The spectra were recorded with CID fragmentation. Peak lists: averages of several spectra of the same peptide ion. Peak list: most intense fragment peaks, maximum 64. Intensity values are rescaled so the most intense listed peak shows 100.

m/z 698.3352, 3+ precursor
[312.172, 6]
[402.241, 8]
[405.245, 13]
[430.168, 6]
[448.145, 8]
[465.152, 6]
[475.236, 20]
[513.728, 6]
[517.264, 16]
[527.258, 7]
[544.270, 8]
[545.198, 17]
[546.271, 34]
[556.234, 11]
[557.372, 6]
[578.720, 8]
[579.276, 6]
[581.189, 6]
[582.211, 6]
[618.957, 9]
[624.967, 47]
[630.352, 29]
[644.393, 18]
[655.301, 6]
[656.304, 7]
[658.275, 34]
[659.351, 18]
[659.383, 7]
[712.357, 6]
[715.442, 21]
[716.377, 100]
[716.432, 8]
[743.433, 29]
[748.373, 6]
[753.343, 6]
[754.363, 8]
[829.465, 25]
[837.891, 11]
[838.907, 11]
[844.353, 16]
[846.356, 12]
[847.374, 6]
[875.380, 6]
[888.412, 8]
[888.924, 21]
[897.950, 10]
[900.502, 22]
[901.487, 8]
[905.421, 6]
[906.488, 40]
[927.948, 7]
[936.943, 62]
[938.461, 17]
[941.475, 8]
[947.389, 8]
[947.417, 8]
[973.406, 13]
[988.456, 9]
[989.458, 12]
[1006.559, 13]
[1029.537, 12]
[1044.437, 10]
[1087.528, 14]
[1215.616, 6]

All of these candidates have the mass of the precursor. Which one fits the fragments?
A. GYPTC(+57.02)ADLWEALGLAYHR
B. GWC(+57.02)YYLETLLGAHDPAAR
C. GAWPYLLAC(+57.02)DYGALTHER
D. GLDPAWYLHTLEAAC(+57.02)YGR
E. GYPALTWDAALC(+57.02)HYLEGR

Best fit: A

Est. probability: 99%
Ions assigned:
mz,ion
312.17,y2
475.24,y3
546.27,y4
659.35,y5
716.38,y6
829.47,y7
900.50,y8
1029.54,y9
1215.62,y10
837.89,y14(2+)
888.41,y15(2+)
936.94,y16(2+)
624.97,y16(3+)
927.95,y16-H2O(2+)
430.17,internal PTC(+57.02)A
448.15,internal TC(+57.02)AD
545.20,internal PTC(+57.02)AD
658.28,internal PTC(+57.02)ADL